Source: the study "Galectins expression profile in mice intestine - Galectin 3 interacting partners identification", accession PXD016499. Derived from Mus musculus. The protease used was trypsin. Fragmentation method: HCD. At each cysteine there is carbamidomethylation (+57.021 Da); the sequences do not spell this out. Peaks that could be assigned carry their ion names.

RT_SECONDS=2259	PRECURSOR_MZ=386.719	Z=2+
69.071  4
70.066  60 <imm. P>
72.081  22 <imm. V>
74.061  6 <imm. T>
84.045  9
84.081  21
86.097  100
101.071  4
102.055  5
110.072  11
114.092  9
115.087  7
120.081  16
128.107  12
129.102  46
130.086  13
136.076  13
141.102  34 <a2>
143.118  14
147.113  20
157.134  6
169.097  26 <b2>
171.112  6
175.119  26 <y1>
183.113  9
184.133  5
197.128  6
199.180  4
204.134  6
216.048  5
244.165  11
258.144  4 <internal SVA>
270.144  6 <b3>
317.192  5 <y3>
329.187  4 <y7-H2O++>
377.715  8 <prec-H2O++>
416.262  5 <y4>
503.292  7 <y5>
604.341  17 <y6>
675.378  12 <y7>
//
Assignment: PATSVAAR
Estimated confidence: 99%
Modified residues: none; Formula: C32H57N11O11; Calculated mass: 771.4239 Da; Bonds covered: 6 of 7; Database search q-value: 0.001; Taxon: Mus musculus; Precursor neutral mass: 771.423 Da; Termini: one end was not made by the enzyme; Order not fixed by the main ion series: none